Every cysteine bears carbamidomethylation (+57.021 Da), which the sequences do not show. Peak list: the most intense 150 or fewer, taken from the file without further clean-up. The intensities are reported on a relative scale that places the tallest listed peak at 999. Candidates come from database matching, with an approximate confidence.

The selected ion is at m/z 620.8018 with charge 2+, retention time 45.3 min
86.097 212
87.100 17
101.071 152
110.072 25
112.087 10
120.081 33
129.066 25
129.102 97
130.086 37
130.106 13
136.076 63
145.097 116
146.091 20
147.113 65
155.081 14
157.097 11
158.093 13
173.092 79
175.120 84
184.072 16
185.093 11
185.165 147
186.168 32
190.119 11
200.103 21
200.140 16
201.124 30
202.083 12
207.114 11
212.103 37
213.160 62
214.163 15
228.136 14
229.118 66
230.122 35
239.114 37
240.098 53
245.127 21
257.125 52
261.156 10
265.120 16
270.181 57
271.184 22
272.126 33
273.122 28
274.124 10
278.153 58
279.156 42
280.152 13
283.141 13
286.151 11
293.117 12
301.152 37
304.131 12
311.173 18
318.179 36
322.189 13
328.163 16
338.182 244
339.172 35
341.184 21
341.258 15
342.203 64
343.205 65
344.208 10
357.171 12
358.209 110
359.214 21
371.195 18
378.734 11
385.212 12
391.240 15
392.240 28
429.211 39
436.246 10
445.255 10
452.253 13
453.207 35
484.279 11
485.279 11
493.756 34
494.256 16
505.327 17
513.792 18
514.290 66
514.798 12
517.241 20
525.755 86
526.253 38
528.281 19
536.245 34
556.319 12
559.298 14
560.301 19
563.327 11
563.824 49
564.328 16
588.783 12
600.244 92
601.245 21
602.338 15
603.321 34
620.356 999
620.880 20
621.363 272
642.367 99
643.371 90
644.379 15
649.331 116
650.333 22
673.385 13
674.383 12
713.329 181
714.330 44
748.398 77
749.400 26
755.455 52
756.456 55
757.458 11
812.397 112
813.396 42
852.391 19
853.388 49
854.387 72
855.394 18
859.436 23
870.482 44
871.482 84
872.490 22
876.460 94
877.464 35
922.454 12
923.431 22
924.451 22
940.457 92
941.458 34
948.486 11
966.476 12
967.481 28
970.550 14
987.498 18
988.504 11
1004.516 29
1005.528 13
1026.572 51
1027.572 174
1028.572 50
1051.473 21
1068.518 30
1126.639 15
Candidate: TAQQVIM[Oxidation]DYR (firm)
Mods: oxidation on M7
Theoretical neutral mass: 1239.5918 Da
Precursor mass error: -2.2 ppm
Matched intensity: 34%
Bonds covered: 8 of 9
Taxon: Segatella baroniae
Precursor neutral mass: 1239.589 Da
Stretches of unproven order: T1-A2
Annotated peaks: 175.120 y1, 338.182 y2, 453.207 y3, 600.244 y4, 713.329 y5, 357.171 y5^2, 812.397 y6, 940.457 y7, 1068.518 y8, 173.092 b2, 301.152 b3, 429.211 b4, 528.281 b5, 158.093 y1-NH3, 536.245 y4-CH4SO, 649.331 y5-CH4SO, 748.398 y6-CH4SO, 876.460 y7-CH4SO, 922.454 y7-H2O, 923.431 y7-NH3, 1004.516 y8-CH4SO, 525.755 y8-H2O^2, 155.081 b2-H2O, 283.141 b3-H2O, 145.097 a2, 328.163 internal-AQQ, 86.097 imm. L/I, 101.071 imm. Q, 112.087 imm. R-NH3, 136.076 imm. Y, 87.100 imm. L/I iso1, 526.253 y8-H2O^2 iso1, 601.245 y4 iso1, 650.333 y5-CH4SO iso1, 714.330 y5 iso1, 749.400 y6-CH4SO iso1, 813.396 y6 iso1, 877.464 y7-CH4SO iso1, 941.458 y7 iso1, 1005.528 y8-CH4SO iso1

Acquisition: Source species: Segatella baroniae B14. Proteins were digested with trypsin. Setup: Q Exactive HF, HCD.